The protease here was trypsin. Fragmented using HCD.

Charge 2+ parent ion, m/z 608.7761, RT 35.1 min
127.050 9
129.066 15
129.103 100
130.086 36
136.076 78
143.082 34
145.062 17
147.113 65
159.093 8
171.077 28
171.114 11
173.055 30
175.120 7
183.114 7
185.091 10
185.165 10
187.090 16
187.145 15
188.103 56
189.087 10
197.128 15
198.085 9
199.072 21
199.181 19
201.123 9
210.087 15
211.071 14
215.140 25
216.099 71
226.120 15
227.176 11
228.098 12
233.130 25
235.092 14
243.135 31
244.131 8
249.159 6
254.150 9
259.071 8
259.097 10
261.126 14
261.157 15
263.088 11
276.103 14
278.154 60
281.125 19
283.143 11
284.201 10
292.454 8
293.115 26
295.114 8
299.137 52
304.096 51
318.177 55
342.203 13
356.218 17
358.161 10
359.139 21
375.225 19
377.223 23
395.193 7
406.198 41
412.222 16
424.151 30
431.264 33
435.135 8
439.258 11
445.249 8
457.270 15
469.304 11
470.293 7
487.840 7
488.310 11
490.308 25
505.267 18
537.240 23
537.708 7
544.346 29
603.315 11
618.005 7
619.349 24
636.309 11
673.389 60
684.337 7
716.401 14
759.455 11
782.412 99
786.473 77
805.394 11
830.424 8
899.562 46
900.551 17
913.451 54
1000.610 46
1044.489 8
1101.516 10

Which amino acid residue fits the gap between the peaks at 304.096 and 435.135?
Observed 131.039, residue mass 131.040, matched to methionine (M).

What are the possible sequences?
1. N[Deamidated]GMMYELVMK: confident

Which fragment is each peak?
y1-H2O 129.103, y1-NH3 130.086, imm. Y 136.076, a2 145.062, y1 147.113, b2 173.055, y2-NH3 261.126, a3 276.103, y2 278.154, b3 304.096, int(ELV) 342.203, y3 377.223, int(YEL) 406.198, int(MYE) 424.151, b4 435.135, y4 490.308, int(YELV) 505.267, int(MYEL) 537.240, y5 619.349, y6 782.412, y7 913.451, y8 1044.489, y9 1101.516

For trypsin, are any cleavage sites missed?
Zero.

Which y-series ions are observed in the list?
y1, y2, y3, y4, y5, y6, y7, y8 and y9.

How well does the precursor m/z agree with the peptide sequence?
theoretical_mz=608.7742; error=+3.2 ppm.

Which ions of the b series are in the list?
b2, b3 and b4.